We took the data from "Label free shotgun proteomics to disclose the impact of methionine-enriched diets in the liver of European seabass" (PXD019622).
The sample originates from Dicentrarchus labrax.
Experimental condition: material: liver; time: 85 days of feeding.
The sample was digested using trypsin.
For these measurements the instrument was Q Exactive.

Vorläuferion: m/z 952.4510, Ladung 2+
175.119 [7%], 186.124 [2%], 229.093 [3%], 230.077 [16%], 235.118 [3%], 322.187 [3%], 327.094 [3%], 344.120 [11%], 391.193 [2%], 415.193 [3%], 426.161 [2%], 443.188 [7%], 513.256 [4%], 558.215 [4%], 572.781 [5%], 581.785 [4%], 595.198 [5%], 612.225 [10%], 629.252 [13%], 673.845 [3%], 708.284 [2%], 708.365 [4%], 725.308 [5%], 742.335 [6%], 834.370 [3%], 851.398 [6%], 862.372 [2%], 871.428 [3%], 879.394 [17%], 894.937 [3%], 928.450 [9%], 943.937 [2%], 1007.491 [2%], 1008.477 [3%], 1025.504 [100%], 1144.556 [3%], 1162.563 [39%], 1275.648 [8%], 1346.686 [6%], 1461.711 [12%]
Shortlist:
1) DNNVDAIHPGYGFLSER | 99%
Calculated monoisotopic mass: 1902.8860 Da
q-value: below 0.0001
Residues the ladder does not order: G12-L14, S15-E16
Assigned peaks:
175.119 [7%] y1, 186.124 [2%] none, 229.093 [3%] internal-NN, 230.077 [16%] b2, 235.118 [3%] internal-HP, 322.187 [3%] internal-AIH, 327.094 [3%] b3-NH3, 344.120 [11%] b3, 391.193 [2%] y3, 415.193 [3%] a4, 426.161 [2%] b4-NH3, 443.188 [7%] b4, 513.256 [4%] y9 2+, 558.215 [4%] b5, 572.781 [5%] y10-H2O 2+, 581.785 [4%] y10 2+, 595.198 [5%] none, 612.225 [10%] b6-NH3, 629.252 [13%] b6, 673.845 [3%] y12 2+, 708.284 [2%] none, 708.365 [4%] y6, 725.308 [5%] b7-NH3, 742.335 [6%] b7, 834.370 [3%] none, 851.398 [6%] a8, 862.372 [2%] b8-NH3, 871.428 [3%] y7, 879.394 [17%] b8, 894.937 [3%] y16 2+, 928.450 [9%] y8, 943.937 [2%] p-NH3 2+, 1007.491 [2%] y9-H2O, 1008.477 [3%] y9-NH3, 1025.504 [100%] y9, 1144.556 [3%] y10-H2O, 1162.563 [39%] y10, 1275.648 [8%] y11, 1346.686 [6%] y12, 1461.711 [12%] y13